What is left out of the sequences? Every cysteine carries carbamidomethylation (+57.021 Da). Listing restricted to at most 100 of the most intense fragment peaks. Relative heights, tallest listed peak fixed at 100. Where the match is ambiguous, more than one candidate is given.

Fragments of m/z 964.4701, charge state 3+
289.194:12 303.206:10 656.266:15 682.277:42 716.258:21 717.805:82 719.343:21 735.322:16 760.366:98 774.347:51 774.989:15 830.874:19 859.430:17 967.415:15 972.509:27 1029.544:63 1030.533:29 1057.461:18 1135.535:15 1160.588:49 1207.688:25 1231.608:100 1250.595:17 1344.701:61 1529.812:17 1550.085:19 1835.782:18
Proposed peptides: {"FSHDNDPEVAHNAILAMGLVGAGTNNAR": "90%"}
Molecular formula: C122H191N39O41S
Theoretical neutral mass: 2890.3780 Da
Precursor mass error: +3.6 ppm
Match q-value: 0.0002
Protein: 26S proteasome non-ATPase regulatory subunit 2 (MEDL_37370, A0A8S3T0I4)
Protein's organism: Mytilus edulis
Order taken from the database: F1-D6, P7-N12, G21-R28
Peak assignments:
y13	1231.608
y8	760.366
b13²⁺	717.805
y11	1029.544
y14	1344.701
b14²⁺	774.347
y12	1160.588
b12²⁺	682.277
y10	972.509
b6	716.258
b15²⁺	830.874
y9	859.430

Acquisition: Species sampled: Mytilus edulis. Recorded for this sample: material: digestive gland mitochondria; extract: phosphoprotein enrichment; treatment: hypoxia-reoxygenation (10 min anoxia, 15 min reoxygenation). Proteins were proteolysed with trypsin. Instrument = Q Exactive.